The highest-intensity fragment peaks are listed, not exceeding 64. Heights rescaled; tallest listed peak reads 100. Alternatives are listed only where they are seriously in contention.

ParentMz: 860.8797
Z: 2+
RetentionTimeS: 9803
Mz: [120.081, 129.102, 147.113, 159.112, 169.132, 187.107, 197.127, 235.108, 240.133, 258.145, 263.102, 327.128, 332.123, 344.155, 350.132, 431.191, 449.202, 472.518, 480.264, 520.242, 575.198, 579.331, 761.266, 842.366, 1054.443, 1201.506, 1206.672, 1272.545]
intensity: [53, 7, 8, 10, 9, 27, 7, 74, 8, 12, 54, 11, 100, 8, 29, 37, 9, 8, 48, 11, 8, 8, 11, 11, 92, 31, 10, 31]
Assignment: DFSVAFPDNC[Methylthio]VWFK
Conf.: 0.99
Lower-ranked matches: none in contention
Modifications: methylthio (MMTS) blocking on C10
Calculated monoisotopic mass: 1719.7425 Da
Precursor error: +1.3 ppm
Bonds covered: 9 of 13
Protein's organism: Saccharomyces cerevisiae
Order taken from the database: D1-F2, P7-D8, N9-C10, W12-F13
What each peak is: 120.08 immonium F; 129.10 y1-H2O+; 147.11 y1+; 159.11 int(SV-CO); 187.11 int(SV); 235.11 a2+; 240.13 int(SVA-H2O); 258.15 int(SVA); 263.10 b2+; 327.13 int(PDN); 332.12 b3-H2O+; 350.13 b3+; 431.19 b4-H2O+; 449.20 b4+; 480.26 y3+; 520.24 b5+; 575.20 int(PDNC[Methylthio]V); 579.33 y4+; 842.37 y6+; 1054.44 y8+; 1201.51 y9+; 1272.55 y10+

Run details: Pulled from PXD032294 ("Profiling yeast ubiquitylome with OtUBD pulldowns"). organism=Saccharomyces cerevisiae. Experimental condition: material: whole cell lysate, affinity pulldown eluate; medium: YPD; time: mid-exponential phase. The proteins underwent trypsin digestion. Mass spectrometer used: Q Exactive.